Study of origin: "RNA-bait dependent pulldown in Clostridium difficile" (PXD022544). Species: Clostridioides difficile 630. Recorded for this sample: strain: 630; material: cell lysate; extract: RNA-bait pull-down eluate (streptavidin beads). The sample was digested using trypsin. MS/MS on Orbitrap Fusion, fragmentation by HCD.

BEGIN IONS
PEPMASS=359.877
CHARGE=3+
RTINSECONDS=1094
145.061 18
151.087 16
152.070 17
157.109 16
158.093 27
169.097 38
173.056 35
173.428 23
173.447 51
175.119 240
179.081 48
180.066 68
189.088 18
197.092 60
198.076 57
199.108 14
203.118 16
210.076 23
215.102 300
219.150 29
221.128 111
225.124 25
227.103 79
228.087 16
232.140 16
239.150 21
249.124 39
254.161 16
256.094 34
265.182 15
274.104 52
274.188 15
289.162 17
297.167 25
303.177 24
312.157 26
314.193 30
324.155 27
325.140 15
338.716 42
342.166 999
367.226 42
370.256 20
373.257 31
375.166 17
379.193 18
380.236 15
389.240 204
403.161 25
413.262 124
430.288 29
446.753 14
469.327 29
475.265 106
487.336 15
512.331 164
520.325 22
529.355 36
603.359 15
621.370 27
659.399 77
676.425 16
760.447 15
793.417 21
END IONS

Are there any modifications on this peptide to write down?
No modification to report.

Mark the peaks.
- 175.119: y1
- 430.288: y3
- 529.355: y4
- 265.182: y4^2
- 676.425: y5
- 338.716: y5^2
- 389.240: y6^2
- 446.753: y7^2
- 475.265: y8^2
- 157.109: y1-H2O
- 158.093: y1-NH3
- 314.193: y2-NH3
- 413.262: y3-NH3
- 512.331: y4-NH3
- 659.399: y5-NH3
- 760.447: y6-NH3
- 380.236: y6-H2O^2
- 169.097: b2-NH3
- 256.094: internal-GDT-H2O
- 274.104: internal-GDT

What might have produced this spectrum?
KGDTFVVRR [firm]

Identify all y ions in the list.
y1, y3, y4, y5, y6, y7 and y8.